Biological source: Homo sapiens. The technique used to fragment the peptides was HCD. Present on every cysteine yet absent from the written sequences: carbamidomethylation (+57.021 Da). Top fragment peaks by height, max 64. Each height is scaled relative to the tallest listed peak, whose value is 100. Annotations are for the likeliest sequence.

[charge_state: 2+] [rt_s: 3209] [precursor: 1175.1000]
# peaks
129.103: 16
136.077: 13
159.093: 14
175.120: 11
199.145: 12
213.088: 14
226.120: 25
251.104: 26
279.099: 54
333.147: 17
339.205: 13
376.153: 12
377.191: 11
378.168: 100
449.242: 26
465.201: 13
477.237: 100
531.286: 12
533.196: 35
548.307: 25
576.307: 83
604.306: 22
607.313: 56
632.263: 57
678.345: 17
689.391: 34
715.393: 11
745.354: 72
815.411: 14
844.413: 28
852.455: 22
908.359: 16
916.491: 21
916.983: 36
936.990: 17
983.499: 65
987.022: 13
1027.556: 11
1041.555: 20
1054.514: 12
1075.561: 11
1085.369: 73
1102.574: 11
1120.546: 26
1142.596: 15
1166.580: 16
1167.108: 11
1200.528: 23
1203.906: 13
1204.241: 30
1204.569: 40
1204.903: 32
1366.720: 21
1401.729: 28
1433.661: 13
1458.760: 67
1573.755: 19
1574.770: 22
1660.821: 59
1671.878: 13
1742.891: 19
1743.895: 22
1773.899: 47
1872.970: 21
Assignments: 607.31: y5, 678.35: y6, 815.41: y7, 983.50: y9, 1120.55: y10, 1401.73: y13, 1458.76: y14, 1660.82: y16, 1773.90: y17, 1872.97: y18, 936.99: y18^2, 279.10: b2, 378.17: b3, 477.24: b4, 576.31: b5, 689.39: b6, 1366.72: b13, 1742.89: b17, 1027.56: y20-17^2, 1075.56: b21-18^2, 251.10: a2, 449.24: a4, 548.31: a5, 1166.58: precursor-17^2, 199.15: internal-VV, 226.12: internal-PQ, 339.21: internal-PQI, 136.08: Y immonium, 1743.90: b17 13C
Top candidate: N[Deamidated]YVVVLSDGPALHPAHAPQISY
Match confidence: 99%
Alternative assignments: none close
Modified residues: deamidation on N1 | Calculated monoisotopic mass: 2348.1801 Da | Precursor mass error: +2.3 ppm | Bond coverage: 12 of 21 | Protein: Cytoplasmic protein NCK2 (NCK2, O43639) | Protein's organism: Homo sapiens | Precursor neutral mass: 2348.185 Da | Order taken from the database: N1-Y2, S7-D8, P10-L12, P14-A15, P18-Y22